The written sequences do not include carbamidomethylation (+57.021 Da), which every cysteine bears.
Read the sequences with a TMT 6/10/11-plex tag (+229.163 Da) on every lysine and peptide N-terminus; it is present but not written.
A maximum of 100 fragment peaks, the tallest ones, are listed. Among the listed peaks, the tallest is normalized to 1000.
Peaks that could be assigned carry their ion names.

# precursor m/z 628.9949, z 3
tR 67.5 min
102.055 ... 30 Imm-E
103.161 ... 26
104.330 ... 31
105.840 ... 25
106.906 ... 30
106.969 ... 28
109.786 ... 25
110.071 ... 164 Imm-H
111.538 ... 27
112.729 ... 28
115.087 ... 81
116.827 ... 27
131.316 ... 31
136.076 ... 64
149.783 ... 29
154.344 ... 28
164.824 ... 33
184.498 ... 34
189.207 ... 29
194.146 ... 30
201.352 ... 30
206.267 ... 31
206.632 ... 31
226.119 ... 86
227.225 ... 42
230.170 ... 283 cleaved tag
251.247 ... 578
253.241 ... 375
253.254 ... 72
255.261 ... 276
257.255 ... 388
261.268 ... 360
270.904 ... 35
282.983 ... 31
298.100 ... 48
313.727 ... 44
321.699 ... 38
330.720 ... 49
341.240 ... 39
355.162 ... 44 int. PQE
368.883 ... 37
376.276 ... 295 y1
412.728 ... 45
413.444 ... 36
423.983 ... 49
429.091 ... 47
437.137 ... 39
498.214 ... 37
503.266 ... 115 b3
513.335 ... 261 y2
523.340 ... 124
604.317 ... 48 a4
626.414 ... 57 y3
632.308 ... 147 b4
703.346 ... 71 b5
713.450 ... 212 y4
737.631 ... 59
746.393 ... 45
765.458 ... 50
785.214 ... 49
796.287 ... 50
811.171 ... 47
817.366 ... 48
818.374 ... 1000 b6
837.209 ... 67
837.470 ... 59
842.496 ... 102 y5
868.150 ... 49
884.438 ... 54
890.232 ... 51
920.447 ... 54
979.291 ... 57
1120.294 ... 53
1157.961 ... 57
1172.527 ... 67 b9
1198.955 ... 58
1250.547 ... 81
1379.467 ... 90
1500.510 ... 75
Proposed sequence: GSEEADPQESLHK
Estimated confidence: 99%
Modifications: only the fixed ones
Formula: C74[13C]8H131N19[15N]2O29
Calculated mass: 1883.9631 Da
Precursor error: -0.1 ppm
Backbone bonds with an ion: 9 of 12
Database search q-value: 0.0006
Protein match: Mediator of RNA polymerase II transcription subunit 14 (MGAL_10B076769, A0A8B6BWL8)

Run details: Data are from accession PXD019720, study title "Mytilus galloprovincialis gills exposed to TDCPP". The sample derives from Mytilus galloprovincialis. The enzyme used for digestion was trypsin. Spectrometer: LTQ Orbitrap Elite.